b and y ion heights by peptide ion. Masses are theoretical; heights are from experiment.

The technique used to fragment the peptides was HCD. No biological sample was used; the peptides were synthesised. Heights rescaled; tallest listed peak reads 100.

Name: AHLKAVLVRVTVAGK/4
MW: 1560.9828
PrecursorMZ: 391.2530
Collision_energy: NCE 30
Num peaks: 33
147.113 38 y1
204.134 34 y2
209.103 62 b2
225.645 9 b4^2+
275.171 29 y3
310.698 4 b6^2+
322.187 29 b3
347.897 1 y10^3+
363.241 2 b10^3+
365.732 6 y7^2+
374.240 7 y4
396.924 6 b11^3+
414.275 3 y12^3+
415.266 49 y8^2+
416.774 2 b8^2+
450.282 11 b4
451.970 3 y13^3+
471.808 100 y9^2+
475.287 4 y5
494.824 5 b9^2+
497.656 10 y14^3+
521.343 31 y10^2+
544.359 2 b10^2+
556.861 25 y11^2+
574.356 2 y6
594.882 19 b11^2+
620.388 4 b6
620.909 11 y12^2+
644.417 10 b12^2+
677.451 2 y13^2+
730.457 3 y7
829.525 4 y8
942.609 3 y9

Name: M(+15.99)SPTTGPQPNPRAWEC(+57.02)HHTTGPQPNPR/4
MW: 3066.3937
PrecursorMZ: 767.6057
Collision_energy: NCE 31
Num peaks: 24
175.119 7 y1
235.075 24 b2
272.172 2 y2
483.267 4 y4
484.251 2 y9^2+
552.781 10 y10^2+
621.310 3 y11^2+
676.325 3 b13^2+
701.326 7 y12^2+
708.379 5 y6
751.356 8 y19^3+
765.400 9 y7
768.341 100 b20^3+
826.393 15 y21^3+
845.400 24 y22^3+
866.448 12 y8
879.083 23 y23^3+
912.765 16 y24^3+
945.116 38 y25^3+
967.496 19 y9
1027.451 3 b10
1104.554 5 y10
1126.530 8 y19^2+
1368.644 2 y24^2+

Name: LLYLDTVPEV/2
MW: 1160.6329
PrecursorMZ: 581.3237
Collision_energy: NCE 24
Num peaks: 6
118.086 12 y1
227.175 15 b2
344.182 100 y3
618.350 7 b5
719.397 7 b6
818.466 19 b7

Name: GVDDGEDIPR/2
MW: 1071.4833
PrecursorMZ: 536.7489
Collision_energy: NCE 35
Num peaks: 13
157.097 51 b2
175.119 15 y1
272.124 11 b3
272.172 59 y2
315.166 1 y5^2+
385.256 58 y3
444.173 1 b5
500.283 35 y4
629.325 12 y5
686.347 72 y6
801.374 40 y7
898.379 12 b9
916.401 100 y8

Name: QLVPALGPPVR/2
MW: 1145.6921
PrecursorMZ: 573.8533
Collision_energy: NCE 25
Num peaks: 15
175.119 1 y1
242.150 26 b2
341.218 35 b3
403.748 43 y8^2+
453.282 7 y9^2+
468.293 6 y4
509.308 1 b5
525.314 15 y5
622.392 1 b6
638.398 6 y6
679.414 1 b7
709.436 3 y7
806.488 100 y8
905.557 17 y9
1018.641 1 y10

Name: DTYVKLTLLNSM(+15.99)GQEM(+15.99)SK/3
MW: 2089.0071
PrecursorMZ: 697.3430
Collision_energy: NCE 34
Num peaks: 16
147.113 52 y1
217.082 23 b2
234.145 42 y2
380.145 47 b3
381.180 35 y3
479.214 22 b4
510.223 32 y4
638.281 21 y5
695.303 100 y6
720.393 41 b6
821.440 36 b7
842.338 13 y7
929.370 34 y8
934.524 34 b8
1043.413 27 y9
1047.609 13 b9

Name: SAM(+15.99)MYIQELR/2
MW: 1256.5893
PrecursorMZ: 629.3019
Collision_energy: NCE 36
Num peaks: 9
159.076 19 b2
175.119 39 y1
288.203 50 y2
306.112 35 b3
417.246 16 y3
545.304 39 y4
658.388 66 y5
821.452 100 y6
952.492 100 y7